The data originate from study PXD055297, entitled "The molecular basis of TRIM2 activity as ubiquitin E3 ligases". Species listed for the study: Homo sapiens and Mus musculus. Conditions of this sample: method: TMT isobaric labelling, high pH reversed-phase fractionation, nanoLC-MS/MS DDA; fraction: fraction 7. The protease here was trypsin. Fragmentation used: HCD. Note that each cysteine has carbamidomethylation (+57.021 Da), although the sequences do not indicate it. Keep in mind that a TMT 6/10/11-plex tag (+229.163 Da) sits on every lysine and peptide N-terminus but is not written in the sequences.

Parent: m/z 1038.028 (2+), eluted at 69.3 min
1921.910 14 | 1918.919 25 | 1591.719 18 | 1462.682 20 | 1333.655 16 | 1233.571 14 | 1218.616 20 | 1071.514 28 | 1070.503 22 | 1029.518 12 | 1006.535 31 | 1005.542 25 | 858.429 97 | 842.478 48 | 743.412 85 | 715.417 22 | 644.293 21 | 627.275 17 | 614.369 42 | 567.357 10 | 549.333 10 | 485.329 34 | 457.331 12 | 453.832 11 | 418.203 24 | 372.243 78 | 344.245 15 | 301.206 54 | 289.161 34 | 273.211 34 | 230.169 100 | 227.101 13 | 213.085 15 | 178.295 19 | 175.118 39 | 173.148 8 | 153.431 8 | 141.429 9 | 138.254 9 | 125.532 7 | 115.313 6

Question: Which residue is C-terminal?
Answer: R = arginine.

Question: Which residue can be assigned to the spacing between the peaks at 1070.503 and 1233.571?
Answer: A gap of 163.068 fits tyrosine (Y), residue mass 163.063.

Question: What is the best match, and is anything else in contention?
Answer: AALEEVYPDLTPEENR
Estimated confidence: confident

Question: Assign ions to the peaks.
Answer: 175.12 = y1; 289.16 = y2; 418.20 = y3; 644.29 = y5; 858.43 = y7; 1070.50 = y9; 1233.57 = y10; 301.21 = b1; 372.24 = b2; 485.33 = b3; 614.37 = b4; 743.41 = b5; 842.48 = b6; 1005.54 = b7; 627.28 = y5-NH3; 273.21 = a1; 344.25 = a2; 457.33 = a3; 715.42 = a5; 1029.52 = prec-NH3²⁺; 213.09 = internal-PD; 227.10 = internal-PE; 230.17 = cleaved tag; 1071.51 = y9 iso1

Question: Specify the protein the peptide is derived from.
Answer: 5'-3' exoribonuclease 2 (Xrn2, Q9DBR1, Mus musculus), residues 660 to 675.